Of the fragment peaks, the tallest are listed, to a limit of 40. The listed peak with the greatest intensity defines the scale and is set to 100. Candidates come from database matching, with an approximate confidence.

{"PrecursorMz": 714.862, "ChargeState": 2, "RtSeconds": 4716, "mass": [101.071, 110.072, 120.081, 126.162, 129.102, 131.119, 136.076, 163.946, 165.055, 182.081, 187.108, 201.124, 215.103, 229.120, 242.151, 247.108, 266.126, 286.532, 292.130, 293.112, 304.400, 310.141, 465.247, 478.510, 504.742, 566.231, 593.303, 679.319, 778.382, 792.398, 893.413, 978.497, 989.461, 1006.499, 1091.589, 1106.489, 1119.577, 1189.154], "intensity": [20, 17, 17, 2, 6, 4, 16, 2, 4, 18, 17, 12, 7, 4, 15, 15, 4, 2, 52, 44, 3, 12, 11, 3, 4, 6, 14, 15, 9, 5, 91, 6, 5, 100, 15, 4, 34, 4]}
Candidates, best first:
#1 DVIHQGQDLLQY (confident)
Modifications: none
Matched intensity: 84%
Backbone bonds with an ion: 8 of 11
Source protein: Triple functional domain protein (TRIO, O75962)
Location: 844-855
Taxon: Homo sapiens
Measured neutral mass: 1427.709 Da
Annotation:
182.081 → y1
310.141 → y2
215.103 → b2
465.247 → b4
593.303 → b5
778.382 → b7
893.413 → b8
1006.499 → b9
1119.577 → b10
292.130 → y2-H2O
293.112 → y2-NH3
989.461 → b9-NH3
187.108 → a2
978.497 → a9
1091.589 → a10
201.124 → int DL-CO
229.120 → int DL
242.151 → int LQ
266.126 → int HQ
101.071 → immonium Q
110.072 → immonium H
136.076 → immonium Y

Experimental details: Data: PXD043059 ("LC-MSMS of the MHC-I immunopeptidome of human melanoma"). The sample was sourced from Homo sapiens. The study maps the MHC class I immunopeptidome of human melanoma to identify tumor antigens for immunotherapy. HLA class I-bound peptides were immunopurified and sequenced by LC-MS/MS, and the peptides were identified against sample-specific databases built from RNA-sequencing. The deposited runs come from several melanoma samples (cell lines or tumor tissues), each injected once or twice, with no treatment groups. The workflow contained no protease digestion step. Instrument for these spectra: orbitrap.